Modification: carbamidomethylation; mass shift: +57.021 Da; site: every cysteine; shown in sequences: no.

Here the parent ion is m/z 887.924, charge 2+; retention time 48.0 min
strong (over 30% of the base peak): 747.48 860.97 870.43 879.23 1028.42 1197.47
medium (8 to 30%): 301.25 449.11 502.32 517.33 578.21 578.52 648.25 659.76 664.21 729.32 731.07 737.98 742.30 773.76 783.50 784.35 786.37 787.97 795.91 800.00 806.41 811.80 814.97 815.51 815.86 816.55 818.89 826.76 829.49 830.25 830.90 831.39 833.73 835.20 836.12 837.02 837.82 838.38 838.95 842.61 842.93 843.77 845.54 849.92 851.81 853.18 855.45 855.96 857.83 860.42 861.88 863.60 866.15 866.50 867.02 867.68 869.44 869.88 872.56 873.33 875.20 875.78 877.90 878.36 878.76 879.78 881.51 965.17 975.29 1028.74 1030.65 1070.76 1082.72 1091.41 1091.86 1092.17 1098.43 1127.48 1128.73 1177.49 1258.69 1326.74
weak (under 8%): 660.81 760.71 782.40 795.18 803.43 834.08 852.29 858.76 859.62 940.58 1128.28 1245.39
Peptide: KGMSIMVFSTDESTNK
Conf.: 0.99
Explained intensity: 19% | Backbone bonds with an ion: 7 of 15 | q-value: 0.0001 | Measured neutral mass: 1773.833 Da | Order not shown by the fragments: K1-I5, S9-T10, S13-K16
Fragment assignments:
  449.11 y4
  517.33 b5
  578.21 y5
  648.25 b6
  729.32 b7-H2O
  747.48 b7
  879.23 precursor-H2O++
  881.51 y8
  1028.42 y9
  1082.72 b10
  1127.48 y10
  1197.47 b11
  1258.69 y11
  1326.74 b12

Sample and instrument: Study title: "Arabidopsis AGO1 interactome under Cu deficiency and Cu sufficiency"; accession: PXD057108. The sample comes from Arabidopsis thaliana. Sample details: strain: Col-0; material: seedlings; time: 12 days growth; extract: Strep-Tactin affinity purification of TST-AGO1 complexes. The proteins had been digested by trypsin. The instrument in this experiment was Orbitrap Fusion; ions were fragmented by CID. Low-resolution MS/MS; allow 0.5 m/z on fragment masses.